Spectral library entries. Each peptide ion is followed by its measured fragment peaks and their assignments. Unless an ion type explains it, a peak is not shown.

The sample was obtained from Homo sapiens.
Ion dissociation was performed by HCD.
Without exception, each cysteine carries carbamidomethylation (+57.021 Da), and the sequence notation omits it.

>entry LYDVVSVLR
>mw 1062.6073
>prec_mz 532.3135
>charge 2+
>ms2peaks
136.077 73 [immonium Y],
158.093 3 [y1-NH3],
175.120 21 [y1],
187.109 8 [int(VS)],
213.161 1 [int(VL)],
215.104 4 [int(DV)],
249.161 75 [a2],
268.167 4 [int(VVS-H2O)],
271.178 7 [y2-NH3],
277.156 14 [b2],
279.099 7 [int(YD)],
286.177 1 [int(VVS)],
288.205 6 [y2],
300.192 1 [int(SVL)],
314.174 4 [int(DVV)],
370.247 3 [y3-NH3],
378.169 4 [int(YDV)],
387.274 4 [y3],
392.184 29 [b3],
457.281 3 [y4-NH3],
463.260 4 [a4],
474.306 29 [y4],
491.253 1 [b4],
555.365 3 [y5-H2O],
556.351 1 [y5-NH3],
573.376 52 [y5],
672.444 34 [y6],
769.456 2 [y7-H2O],
770.449 3 [y7-NH3],
787.472 100 [y7],
950.535 13 [y8]
Match probability: 99%

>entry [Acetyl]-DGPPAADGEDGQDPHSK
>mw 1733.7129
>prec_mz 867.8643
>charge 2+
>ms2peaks
197.055 19 [b2-H2O],
215.066 35 [b2],
294.107 26 [b3-H2O],
312.116 36 [b3],
409.170 22 [b4],
450.242 11 [y4-H2O],
452.215 23 [a5],
468.255 100 [y4],
480.208 22 [b5],
760.831 86 [y15 2+],
768.361 12 [y7],
883.387 18 [y8],
1069.451 37 [y10],
1184.476 66 [y11],
1255.524 62 [y12],
1326.555 22 [y13],
1423.607 56 [y14]
Match probability: 99%

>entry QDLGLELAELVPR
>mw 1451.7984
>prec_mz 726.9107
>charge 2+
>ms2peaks
143.119 12 [int(LG-CO)],
171.114 16 [int(LG)],
175.120 14 [y1],
201.089 12 [int(AE)],
216.099 9 [a2],
226.084 29 [b2-H2O],
227.068 14 [b2-NH3],
243.135 13 [int(LE)],
244.095 53 [b2],
255.147 11 [y2-NH3],
272.174 66 [y2],
286.142 10 [int(DLG)],
339.169 13 [b3-H2O],
340.152 25 [b3-NH3],
357.180 36 [b3],
371.242 26 [y3],
396.187 11 [b4-H2O],
397.174 51 [b4-NH3],
413.243 12 [int(LGLE)],
414.200 12 [b4],
484.329 29 [y4],
510.260 25 [b5-NH3],
613.375 36 [y5],
638.316 8 [b6-H2O],
639.305 18 [b6-NH3],
684.408 75 [y6],
717.906 72 [precursor-H2O 2+],
797.492 77 [y7],
908.530 11 [y8-H2O],
926.537 100 [y8],
1039.620 24 [y9],
1096.644 81 [y10],
1209.730 39 [y11],
1324.754 10 [y12]
Match probability: 99%

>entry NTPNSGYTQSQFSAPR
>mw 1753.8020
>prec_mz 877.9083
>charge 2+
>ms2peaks
112.087 5 [immonium R-NH3],
120.081 22 [immonium F],
136.076 19 [immonium Y],
175.119 56 [y1],
184.108 22 [int(PN-CO)],
188.103 47 [a2],
202.082 8 [int(NS)],
212.103 100 [int(PN)],
216.097 31 [b2],
255.145 18 [y2-NH3],
272.171 74 [y2],
295.140 8 [b3-H2O],
299.134 39 [int(PNS)],
343.208 29 [y3],
356.159 7 [int(PNSG)],
410.163 5 [b4-NH3],
430.241 43 [y4],
491.226 19 [int(QSQF)],
577.309 39 [y5],
705.368 31 [y6],
761.849 14 [y14-NH3 2+],
770.358 18 [y14 2+],
770.865 20 [y14 2+ isotope],
792.400 87 [y7],
920.457 52 [y8],
1003.492 6 [y9-H2O],
1004.476 5 [y9-NH3],
1021.506 94 [y9],
1184.562 31 [y10],
1241.591 44 [y11],
1311.594 9 [y12-NH3],
1328.626 47 [y12]
Match probability: 99%